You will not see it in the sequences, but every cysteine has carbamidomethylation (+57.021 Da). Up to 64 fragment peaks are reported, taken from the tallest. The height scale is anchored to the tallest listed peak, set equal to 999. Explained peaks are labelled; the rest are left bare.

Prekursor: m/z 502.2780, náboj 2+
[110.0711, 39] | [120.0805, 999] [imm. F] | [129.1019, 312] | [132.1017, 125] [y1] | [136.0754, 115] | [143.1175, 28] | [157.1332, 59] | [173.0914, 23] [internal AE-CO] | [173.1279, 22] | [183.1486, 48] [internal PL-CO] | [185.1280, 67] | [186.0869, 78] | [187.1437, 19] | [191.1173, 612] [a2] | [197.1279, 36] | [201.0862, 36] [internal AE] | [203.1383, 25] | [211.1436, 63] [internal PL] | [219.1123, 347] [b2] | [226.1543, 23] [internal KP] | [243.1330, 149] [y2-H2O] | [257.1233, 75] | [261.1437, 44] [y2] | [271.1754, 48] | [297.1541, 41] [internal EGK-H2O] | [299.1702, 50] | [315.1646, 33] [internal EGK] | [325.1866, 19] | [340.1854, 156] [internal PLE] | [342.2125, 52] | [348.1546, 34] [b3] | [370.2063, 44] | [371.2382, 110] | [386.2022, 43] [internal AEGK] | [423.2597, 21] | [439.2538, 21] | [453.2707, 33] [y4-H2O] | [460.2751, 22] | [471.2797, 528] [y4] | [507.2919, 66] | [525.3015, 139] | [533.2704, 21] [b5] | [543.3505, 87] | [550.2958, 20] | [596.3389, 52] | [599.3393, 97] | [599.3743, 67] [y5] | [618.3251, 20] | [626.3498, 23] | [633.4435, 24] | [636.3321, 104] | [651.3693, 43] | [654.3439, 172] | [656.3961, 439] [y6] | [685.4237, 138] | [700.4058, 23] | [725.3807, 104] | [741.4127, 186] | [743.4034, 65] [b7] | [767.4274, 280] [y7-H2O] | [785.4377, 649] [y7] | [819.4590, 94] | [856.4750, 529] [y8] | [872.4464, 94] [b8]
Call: FAEGKPLEL (confidence 99%)
Monoisotopic mass: 1002.5386 Da | Precursor mass error: +2.8 ppm | Neutral mass: 1002.541 Da

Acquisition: Conditions of this sample: organism: Homo sapiens infected with Mycobacterium bovis BCG; strain: THP-1; material: macrophage-like cells (PMA-differentiated); treatment: infection with BCG-GFP; extract: HLA class I-bound peptides (W6/32 immunoprecipitation); fraction: pooled even HPLC fractions. Which protease was used? None; the peptides were measured undigested. Spectrometer: Orbitrap Fusion Lumos.